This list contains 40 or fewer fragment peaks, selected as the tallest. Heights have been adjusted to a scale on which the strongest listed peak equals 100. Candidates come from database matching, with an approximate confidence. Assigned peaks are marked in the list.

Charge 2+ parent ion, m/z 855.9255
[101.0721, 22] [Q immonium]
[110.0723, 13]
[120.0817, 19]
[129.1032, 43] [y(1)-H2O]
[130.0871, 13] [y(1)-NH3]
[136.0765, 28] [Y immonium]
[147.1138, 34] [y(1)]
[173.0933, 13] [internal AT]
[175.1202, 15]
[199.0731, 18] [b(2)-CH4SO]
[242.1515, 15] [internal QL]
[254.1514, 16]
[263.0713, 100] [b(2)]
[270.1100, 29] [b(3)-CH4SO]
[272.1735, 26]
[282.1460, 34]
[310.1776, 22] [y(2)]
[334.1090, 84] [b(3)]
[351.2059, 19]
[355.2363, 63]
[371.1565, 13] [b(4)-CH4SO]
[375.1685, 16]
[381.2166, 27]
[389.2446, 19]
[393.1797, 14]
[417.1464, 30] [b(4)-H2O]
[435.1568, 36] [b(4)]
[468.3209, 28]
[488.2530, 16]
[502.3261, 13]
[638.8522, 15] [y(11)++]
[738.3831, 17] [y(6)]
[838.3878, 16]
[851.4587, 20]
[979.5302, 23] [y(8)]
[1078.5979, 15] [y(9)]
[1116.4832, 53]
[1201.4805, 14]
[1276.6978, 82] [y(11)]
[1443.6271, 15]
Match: M[+15.9949]DATPTVQLNNTVYK
How sure: secure
Other candidates: none
Chemical formula: C73H119N19O26S; Calculated mass: 1709.8294 Da; Backbone bonds with an ion: 8 of 14; Protein: Carnitine O-acetyltransferase, mitochondrial (CAT2, Q5AMQ5); Protein positions: 344-358; Organism: Candida albicans; Residues the ladder does not order: M1-D2, P5-T6, Q8-L9, N10-V13

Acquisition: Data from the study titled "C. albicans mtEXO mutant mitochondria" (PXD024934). The biological source of the sample is Candida albicans. Conditions of this sample: material: isolated mitochondria; extract: FASP trypsin digest. Proteolysis was carried out with trypsin. Data were collected with HCD fragmentation on LTQ Orbitrap Elite.